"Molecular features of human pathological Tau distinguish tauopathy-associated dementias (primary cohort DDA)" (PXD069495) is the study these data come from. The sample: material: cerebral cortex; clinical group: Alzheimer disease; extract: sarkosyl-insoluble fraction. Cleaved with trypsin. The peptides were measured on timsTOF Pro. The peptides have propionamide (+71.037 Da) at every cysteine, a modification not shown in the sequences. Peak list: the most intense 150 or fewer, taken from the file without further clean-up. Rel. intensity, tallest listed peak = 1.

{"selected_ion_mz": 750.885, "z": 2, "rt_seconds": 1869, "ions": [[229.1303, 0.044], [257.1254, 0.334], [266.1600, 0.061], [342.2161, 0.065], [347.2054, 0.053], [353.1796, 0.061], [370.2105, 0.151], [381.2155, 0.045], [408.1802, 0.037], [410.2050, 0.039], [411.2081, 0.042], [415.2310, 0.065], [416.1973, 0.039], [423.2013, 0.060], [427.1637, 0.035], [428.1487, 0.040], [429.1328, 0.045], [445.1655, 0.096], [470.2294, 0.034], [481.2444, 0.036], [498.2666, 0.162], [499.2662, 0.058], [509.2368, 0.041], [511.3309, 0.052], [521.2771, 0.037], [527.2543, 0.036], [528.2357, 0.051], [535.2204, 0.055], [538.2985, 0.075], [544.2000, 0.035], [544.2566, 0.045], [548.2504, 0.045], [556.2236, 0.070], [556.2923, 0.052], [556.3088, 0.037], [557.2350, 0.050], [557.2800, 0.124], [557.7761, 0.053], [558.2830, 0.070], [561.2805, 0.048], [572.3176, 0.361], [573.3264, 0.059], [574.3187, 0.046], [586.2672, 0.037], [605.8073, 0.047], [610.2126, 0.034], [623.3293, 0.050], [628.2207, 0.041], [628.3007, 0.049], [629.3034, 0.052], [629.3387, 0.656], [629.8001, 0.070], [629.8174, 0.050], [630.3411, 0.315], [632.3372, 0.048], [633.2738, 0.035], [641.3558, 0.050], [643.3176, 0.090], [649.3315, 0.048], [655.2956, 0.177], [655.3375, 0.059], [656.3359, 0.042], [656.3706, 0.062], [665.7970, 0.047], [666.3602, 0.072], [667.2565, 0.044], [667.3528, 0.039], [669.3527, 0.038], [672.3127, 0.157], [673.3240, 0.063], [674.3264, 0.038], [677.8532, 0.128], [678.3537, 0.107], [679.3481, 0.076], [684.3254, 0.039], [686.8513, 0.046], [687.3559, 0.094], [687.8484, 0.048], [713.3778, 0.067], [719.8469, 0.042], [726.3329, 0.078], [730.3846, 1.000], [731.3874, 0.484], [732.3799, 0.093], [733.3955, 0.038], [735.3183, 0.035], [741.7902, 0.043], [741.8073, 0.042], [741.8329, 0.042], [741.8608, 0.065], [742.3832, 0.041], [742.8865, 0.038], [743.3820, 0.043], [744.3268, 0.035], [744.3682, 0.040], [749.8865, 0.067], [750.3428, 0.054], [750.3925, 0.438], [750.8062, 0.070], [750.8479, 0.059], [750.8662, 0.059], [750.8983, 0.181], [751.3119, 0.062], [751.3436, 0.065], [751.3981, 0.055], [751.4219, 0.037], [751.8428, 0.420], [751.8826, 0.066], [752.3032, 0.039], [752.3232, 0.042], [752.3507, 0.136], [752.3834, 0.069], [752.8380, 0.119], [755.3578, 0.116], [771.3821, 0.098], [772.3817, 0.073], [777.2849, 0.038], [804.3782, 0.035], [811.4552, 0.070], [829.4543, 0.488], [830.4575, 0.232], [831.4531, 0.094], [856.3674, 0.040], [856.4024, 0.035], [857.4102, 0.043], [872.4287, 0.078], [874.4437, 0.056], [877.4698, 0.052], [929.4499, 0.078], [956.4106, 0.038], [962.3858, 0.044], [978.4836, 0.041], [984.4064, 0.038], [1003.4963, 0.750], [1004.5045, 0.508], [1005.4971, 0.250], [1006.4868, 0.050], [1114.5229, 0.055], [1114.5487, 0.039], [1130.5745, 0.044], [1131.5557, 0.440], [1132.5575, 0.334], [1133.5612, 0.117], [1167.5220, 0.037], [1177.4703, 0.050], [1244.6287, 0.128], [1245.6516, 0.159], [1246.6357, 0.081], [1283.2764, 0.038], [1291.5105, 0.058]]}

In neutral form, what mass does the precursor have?
1499.755 Da, the result of (m/z minus 1.00728) times 2.

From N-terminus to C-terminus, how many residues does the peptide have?
Peptide length = 14 residues.

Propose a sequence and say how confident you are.
GAQLQCVTGPQATR, 0.99

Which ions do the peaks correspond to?
347.2054 -> y3 | 572.3176 -> y5 | 629.3387 -> y6 | 730.3846 -> y7 | 829.4543 -> y8 | 415.2310 -> y8++ | 1003.4963 -> y9 | 1131.5557 -> y10 | 1244.6287 -> y11 | 686.8513 -> y12++ | 257.1254 -> b3 | 370.2105 -> b4 | 498.2666 -> b5 | 672.3127 -> b6 | 771.3821 -> b7 | 872.4287 -> b8 | 929.4499 -> b9 | 1114.5229 -> y10-NH3 | 557.2800 -> y10-H2O++ | 677.8532 -> y12-H2O++ | 353.1796 -> b4-NH3 | 481.2444 -> b5-NH3 | 655.2956 -> b6-NH3 | 229.1303 -> a3 | 342.2161 -> a4 | 743.3820 -> a7 | 416.1973 -> LQC internal | 544.2566 -> QLQC internal | 499.2662 -> b5 M+1 | 573.3264 -> y5 M+1 | 630.3411 -> y6 M+1 | 678.3537 -> y12-H2O++ M+1 | 731.3874 -> y7 M+1 | 772.3817 -> b7 M+1 | 830.4575 -> y8 M+1 | 1004.5045 -> y9 M+1 | 1132.5575 -> y10 M+1 | 1133.5612 -> y10 M+2